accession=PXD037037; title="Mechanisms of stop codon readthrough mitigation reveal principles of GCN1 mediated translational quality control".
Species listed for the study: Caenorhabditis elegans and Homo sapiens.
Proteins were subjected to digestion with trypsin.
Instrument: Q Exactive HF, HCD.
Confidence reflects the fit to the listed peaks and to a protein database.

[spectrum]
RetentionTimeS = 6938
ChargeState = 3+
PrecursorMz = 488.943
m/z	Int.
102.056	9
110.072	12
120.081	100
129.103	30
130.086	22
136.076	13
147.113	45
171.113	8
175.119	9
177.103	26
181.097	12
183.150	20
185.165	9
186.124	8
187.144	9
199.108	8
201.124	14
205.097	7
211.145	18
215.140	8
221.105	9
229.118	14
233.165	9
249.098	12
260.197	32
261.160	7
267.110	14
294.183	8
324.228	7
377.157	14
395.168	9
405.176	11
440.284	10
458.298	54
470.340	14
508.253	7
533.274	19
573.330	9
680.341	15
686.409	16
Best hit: KFQEFVLDPTLK
Probability: 99%
Modifications: none; Bond coverage: 7 of 11; Protein match: Oligomycin sensitivity conferral protein (atp-3, Q7JNG1); Location: 88-99; Species: Caenorhabditis elegans; Measured neutral mass: 1463.807 Da; Order not fixed by the main ion series: K1-E4, P9-T10
Fragment ions: {"imm. F": 120.081, "y4": 458.298, "y1": 147.113, "y2": 260.197, "y1-H2O": 129.103, "y1-NH3": 130.086, "b4": 533.274, "y6": 686.409, "b5": 680.341, "int(LD)": 229.118, "int(LD-CO)": 201.124, "int(PT-H2O)": 181.097, "int(FQE)": 405.176, "y4-H2O": 440.284, "y5": 573.330, "imm. E": 102.056, "int(TL-CO)": 187.144, "int(PT)": 199.108, "int(PT-CO)": 171.113, "int(TL)": 215.140}